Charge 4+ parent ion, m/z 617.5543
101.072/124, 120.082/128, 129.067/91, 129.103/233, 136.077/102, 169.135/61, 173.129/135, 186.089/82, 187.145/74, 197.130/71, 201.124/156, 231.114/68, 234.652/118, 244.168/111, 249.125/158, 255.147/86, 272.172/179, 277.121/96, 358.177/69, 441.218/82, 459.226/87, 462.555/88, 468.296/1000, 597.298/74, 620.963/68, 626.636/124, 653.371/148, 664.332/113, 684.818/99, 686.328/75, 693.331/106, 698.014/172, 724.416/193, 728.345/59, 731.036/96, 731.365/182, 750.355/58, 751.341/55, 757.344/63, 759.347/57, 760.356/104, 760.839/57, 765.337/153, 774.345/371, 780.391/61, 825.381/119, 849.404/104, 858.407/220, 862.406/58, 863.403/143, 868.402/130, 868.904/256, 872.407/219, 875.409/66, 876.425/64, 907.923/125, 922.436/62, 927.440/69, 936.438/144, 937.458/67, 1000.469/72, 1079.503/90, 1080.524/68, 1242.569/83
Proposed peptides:
  EFVTLSYKNPDGSAPVAGQPVPR and a calcium ion in place of two protons (+37.947 Da), position not fixed by the fragments - 0.90
Peaks accounted for: 101.072 is imm(Q), 120.082 is imm(F), 129.067 is AG internal, 136.077 is imm(Y), 169.135 is PV-CO internal, 173.129 is VT-CO internal, 186.089 is GQ internal, 197.130 is PV internal, 201.124 is VT internal, 234.652 is y4²⁺, 249.125 is a2, 255.147 is y2-NH3, 272.172 is y2, 277.121 is b2, 358.177 is b3-H2O, 459.226 is b4-H2O, 468.296 is y4, 626.636 is y18³⁺, 653.371 is y6, 664.332 is y19³⁺, 684.818 is y14-NH3²⁺, 693.331 is y14²⁺, 698.014 is y20³⁺, 724.416 is y7, 731.036 is y21³⁺, 731.365 is y21³⁺+i, 750.355 is y15²⁺, 765.337 is b14-H2O²⁺, 774.345 is b14²⁺, 863.403 is b16-H2O²⁺, 872.407 is b16²⁺, 907.923 is b17²⁺, 936.438 is b18²⁺, 1000.469 is b19²⁺

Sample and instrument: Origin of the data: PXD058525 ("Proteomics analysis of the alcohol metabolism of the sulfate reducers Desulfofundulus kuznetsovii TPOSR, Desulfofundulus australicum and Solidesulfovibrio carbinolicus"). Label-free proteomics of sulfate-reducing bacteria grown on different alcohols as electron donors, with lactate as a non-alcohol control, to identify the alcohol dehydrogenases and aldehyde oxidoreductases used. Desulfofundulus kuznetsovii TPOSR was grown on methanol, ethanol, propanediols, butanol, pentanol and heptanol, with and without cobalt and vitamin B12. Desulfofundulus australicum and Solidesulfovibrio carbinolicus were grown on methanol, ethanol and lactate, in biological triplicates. Sample details: material: cells; genotype: wild type; treatment: electron donor: ethanol; dose: 20 mM; medium: sulfate basal medium with cobalt and vitamin B12; time: mid-exponential phase. Enzyme used for proteolysis: trypsin. These are HCD spectra acquired on Orbitrap Exploris 480.